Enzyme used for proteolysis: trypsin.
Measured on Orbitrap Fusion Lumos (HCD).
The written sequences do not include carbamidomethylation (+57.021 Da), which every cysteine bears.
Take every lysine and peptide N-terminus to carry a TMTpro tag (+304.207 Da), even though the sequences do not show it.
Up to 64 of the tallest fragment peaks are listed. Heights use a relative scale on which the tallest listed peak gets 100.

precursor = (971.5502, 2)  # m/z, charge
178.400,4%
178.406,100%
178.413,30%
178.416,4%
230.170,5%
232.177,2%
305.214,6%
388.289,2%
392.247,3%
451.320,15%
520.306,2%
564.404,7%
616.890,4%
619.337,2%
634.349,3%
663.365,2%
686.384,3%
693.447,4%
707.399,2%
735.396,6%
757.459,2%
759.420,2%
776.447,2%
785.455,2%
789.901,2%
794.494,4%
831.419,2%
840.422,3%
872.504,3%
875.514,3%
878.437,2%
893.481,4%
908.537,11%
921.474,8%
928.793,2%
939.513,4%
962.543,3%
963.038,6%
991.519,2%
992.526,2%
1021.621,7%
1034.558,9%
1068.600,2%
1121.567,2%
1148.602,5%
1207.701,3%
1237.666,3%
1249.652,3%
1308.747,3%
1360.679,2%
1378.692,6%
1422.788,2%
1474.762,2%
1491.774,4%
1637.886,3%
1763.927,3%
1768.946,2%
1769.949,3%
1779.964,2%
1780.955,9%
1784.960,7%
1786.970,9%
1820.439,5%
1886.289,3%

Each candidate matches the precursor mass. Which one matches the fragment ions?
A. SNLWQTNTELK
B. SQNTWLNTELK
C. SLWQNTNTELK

SQNTWLNTELK, choice B.

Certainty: 0.99
Fragment ions: 305.214 -> intact tag, 392.247 -> b1, 451.320 -> y1, 520.306 -> b2, 564.404 -> y2, 634.349 -> b3, 693.447 -> y3, 707.399 -> a4, 735.396 -> b4, 794.494 -> y4, 893.481 -> a5, 908.537 -> y5, 921.474 -> b5, 962.543 -> prec-H2O++, 963.038 -> prec-NH3++, 1021.621 -> y6, 1034.558 -> b6, 1148.602 -> b7, 1207.701 -> y7, 1249.652 -> b8, 1308.747 -> y8, 1360.679 -> b9-H2O, 1378.692 -> b9, 1422.788 -> y9, 1474.762 -> b10-NH3, 1491.774 -> b10